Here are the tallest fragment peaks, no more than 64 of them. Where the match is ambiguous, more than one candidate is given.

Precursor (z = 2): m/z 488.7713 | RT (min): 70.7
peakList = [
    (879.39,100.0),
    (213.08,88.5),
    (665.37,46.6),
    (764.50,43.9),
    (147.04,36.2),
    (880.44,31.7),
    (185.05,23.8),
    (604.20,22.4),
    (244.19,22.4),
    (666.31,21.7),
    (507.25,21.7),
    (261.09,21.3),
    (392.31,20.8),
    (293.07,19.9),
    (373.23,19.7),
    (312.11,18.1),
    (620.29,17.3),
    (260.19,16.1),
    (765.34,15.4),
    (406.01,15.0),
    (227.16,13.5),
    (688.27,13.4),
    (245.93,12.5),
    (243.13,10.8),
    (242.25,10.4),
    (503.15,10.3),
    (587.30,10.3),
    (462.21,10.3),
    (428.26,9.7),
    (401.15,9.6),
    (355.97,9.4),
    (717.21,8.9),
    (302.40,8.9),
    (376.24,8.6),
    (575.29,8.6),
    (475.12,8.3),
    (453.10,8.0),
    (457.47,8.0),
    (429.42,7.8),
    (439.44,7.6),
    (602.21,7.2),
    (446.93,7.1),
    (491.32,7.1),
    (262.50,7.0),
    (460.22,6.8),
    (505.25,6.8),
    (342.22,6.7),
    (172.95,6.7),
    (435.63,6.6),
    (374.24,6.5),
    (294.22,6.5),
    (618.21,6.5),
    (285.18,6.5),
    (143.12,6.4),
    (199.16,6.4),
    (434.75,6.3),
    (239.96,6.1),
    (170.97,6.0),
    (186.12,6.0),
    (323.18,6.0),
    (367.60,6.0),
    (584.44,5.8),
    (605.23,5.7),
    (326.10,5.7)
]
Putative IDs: {"PDVYELLK": 0.99}
Precursor error: +0.4 ppm
Share of listed intensity explained: 54%
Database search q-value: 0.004
Source protein: Glutamate dehydrogenase (gluD, D6GU59)
Residues: 26-33
Neutral mass: 975.528 Da
Cleavage: one end was not made by the enzyme
Fragment ions:
147.04 y(1)+
185.05 a(2)+
213.08 b(2)+
243.13 y(2)-NH3+
260.19 y(2)+
312.11 b(3)+
373.23 y(3)+
374.24 y(3)+ isotope
475.12 b(4)+
604.20 b(5)+
605.23 b(5)+ isotope
665.37 y(5)+
666.31 y(5)+ isotope
717.21 b(6)+
764.50 y(6)+
765.34 y(6)+ isotope
879.39 y(7)+
880.44 y(7)+ isotope

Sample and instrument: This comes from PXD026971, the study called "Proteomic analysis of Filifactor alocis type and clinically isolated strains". The sample derives from Filifactor alocis. Recorded for this sample: material: cells; medium: fastidious anaerobe agar; time: 3 days; extract: tryptic digest (PreOmics iST). The digest was prepared with trypsin. Peptides were fragmented with HCD and the spectra were recorded on Orbitrap Fusion. Expect fragment mass errors of up to 0.5 m/z.